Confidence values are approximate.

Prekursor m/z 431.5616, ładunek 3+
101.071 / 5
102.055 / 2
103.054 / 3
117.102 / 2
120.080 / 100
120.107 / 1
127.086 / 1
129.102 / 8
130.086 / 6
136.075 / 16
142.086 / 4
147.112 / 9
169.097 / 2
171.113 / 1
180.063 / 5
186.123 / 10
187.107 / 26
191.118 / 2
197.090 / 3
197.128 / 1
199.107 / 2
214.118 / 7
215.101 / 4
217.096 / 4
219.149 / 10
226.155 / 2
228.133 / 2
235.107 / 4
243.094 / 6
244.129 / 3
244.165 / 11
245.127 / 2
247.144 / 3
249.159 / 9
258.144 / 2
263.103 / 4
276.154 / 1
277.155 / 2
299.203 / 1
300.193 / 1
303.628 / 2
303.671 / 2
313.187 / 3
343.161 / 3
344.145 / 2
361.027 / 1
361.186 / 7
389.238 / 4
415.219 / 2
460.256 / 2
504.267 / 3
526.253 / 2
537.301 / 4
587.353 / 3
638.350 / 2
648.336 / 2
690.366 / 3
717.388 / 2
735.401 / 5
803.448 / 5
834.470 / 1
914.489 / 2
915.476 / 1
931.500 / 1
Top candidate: FDVQLK(cm)DLEK (75%)
Ion assignments:
mz,ion
147.112,y1
276.154,y2
389.238,y3
504.267,y4
690.366,y5
803.448,y6
931.500,y7
263.103,b2
129.102,y1-H2O
130.086,y1-NH3
258.144,y2-H2O
914.489,y7-NH3
235.107,a2
187.107,DV-CO internal
215.101,DV internal
228.133,VQ internal
300.193,LK(cm) internal
343.161,DVQ internal
415.219,LK(cm)D internal
101.071,imm(Q)
102.055,imm(E)
120.080,imm(F)

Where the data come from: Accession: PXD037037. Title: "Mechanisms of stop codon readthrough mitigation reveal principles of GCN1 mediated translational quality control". Organisms in this study: Caenorhabditis elegans and Homo sapiens. The protease here was trypsin. Mass spectrometer: Q Exactive HF. Fragmentation method: HCD.